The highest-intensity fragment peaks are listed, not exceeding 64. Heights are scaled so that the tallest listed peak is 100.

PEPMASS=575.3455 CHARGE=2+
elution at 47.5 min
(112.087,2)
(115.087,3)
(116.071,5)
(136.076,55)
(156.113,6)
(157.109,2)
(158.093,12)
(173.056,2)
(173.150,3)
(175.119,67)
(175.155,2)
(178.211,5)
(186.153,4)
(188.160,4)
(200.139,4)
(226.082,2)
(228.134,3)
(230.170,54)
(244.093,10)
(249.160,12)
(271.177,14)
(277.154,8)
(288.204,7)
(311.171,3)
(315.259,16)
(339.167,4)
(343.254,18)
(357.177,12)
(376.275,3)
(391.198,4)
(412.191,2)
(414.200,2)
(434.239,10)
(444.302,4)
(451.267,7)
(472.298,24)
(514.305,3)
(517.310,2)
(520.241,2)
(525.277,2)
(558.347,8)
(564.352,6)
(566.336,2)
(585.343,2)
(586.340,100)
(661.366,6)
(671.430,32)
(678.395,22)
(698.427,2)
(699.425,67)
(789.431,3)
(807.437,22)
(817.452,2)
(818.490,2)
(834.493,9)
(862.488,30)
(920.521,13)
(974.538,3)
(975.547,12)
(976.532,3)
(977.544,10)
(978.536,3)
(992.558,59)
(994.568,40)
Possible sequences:
#1 [TMT6plex]-IENIYLR 0.75
#2 [TMT6plex]-IENIYIR 0.25
Ion assignments for the leading candidate:
(112.087,2) [Imm-R-NH3]
(115.087,3) [unassigned]
(116.071,5) [unassigned]
(136.076,55) [Imm-Y]
(156.113,6) [unassigned]
(157.109,2) [y1-H2O]
(158.093,12) [y1-NH3]
(173.056,2) [unassigned]
(173.150,3) [unassigned]
(175.119,67) [y1]
(175.155,2) [unassigned]
(178.211,5) [unassigned]
(186.153,4) [unassigned]
(188.160,4) [unassigned]
(200.139,4) [internal-NI-CO]
(226.082,2) [internal-EN-H2O]
(228.134,3) [internal-NI]
(230.170,54) [cleaved tag]
(244.093,10) [internal-EN]
(249.160,12) [internal-IY-CO]
(271.177,14) [y2-NH3]
(277.154,8) [internal-IY]
(288.204,7) [y2]
(311.171,3) [unassigned]
(315.259,16) [a1]
(339.167,4) [internal-ENI-H2O]
(343.254,18) [b1]
(357.177,12) [internal-ENI]
(376.275,3) [unassigned]
(391.198,4) [internal-NIY]
(412.191,2) [unassigned]
(414.200,2) [unassigned]
(434.239,10) [y3-NH3]
(444.302,4) [a2]
(451.267,7) [y3]
(472.298,24) [b2]
(514.305,3) [unassigned]
(517.310,2) [unassigned]
(520.241,2) [internal-ENIY]
(525.277,2) [unassigned]
(558.347,8) [a3]
(564.352,6) [y4]
(566.336,2) [prec-H2O(2+)]
(585.343,2) [unassigned]
(586.340,100) [b3]
(661.366,6) [y5-NH3]
(671.430,32) [a4]
(678.395,22) [y5]
(698.427,2) [unassigned]
(699.425,67) [b4]
(789.431,3) [y6-H2O]
(807.437,22) [y6]
(817.452,2) [unassigned]
(818.490,2) [unassigned]
(834.493,9) [a5]
(862.488,30) [b5]
(920.521,13) [unassigned]
(974.538,3) [unassigned]
(975.547,12) [unassigned]
(976.532,3) [unassigned]
(977.544,10) [unassigned]
(978.536,3) [unassigned]
(992.558,59) [unassigned]
(994.568,40) [unassigned]

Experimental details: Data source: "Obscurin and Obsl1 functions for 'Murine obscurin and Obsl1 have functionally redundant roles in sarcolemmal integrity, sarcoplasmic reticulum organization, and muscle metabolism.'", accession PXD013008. Organism(s): Mus musculus. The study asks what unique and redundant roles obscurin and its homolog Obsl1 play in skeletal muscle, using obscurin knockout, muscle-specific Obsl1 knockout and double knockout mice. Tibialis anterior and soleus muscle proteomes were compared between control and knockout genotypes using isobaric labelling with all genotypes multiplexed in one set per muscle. Sample conditions: run type: fraction series; material: tibialis anterior muscle. The sample was digested using trypsin. Recorded with HCD fragmentation (instrument: LTQ Orbitrap Elite).